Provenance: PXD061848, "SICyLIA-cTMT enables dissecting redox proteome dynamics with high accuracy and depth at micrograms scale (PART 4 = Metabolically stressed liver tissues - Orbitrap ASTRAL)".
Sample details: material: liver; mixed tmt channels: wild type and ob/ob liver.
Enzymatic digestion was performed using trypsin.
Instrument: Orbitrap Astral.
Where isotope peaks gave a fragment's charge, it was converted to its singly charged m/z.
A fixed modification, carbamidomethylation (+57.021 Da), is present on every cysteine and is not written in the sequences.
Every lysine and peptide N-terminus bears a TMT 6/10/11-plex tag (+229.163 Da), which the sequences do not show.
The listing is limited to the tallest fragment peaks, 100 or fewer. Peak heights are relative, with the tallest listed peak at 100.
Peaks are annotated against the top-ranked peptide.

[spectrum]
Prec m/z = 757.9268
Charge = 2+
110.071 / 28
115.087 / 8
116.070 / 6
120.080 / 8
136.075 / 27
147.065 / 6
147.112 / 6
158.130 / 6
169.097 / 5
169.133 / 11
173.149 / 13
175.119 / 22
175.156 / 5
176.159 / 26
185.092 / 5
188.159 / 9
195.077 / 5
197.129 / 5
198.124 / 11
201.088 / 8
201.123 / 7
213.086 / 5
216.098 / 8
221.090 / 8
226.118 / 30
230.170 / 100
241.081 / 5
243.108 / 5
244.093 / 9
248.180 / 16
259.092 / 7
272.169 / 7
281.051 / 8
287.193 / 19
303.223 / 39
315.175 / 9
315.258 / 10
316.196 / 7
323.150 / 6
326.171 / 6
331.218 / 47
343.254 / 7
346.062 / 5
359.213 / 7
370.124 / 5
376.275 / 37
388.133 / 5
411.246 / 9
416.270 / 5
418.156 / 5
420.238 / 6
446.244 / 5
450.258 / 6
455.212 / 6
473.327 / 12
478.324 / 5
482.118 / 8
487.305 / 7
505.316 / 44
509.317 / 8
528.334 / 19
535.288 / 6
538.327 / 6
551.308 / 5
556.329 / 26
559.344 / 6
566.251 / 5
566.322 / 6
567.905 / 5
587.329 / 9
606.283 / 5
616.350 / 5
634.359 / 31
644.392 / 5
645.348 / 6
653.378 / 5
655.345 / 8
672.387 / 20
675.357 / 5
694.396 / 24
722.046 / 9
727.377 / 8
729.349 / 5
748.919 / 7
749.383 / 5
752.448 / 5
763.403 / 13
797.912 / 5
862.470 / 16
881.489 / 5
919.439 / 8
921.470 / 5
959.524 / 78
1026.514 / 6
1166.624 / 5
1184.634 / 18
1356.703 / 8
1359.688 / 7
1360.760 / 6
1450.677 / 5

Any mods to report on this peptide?
The answer is no.

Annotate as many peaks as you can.
376.275 is y1, 505.316 is y2, 634.359 is y3, 763.403 is y4, 862.470 is y5, 959.524 is y6, 1184.634 is y8, 331.218 is b1, 556.329 is b3, 653.378 is b4, 752.448 is b5, 881.489 is b6, 487.305 is y2-H2O, 616.350 is y3-H2O, 535.288 is y7-H2O^2, 1166.624 is y8-H2O, 303.223 is a1, 528.334 is a3, 748.919 is parent-H2O^2, 326.171 is internal PVE, 370.124 is internal EEE-H2O, 388.133 is internal EEE, 455.212 is internal PVEE, 230.170 is intact tag

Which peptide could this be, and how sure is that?
#1 TPQPVEEEK (confidence 0.99)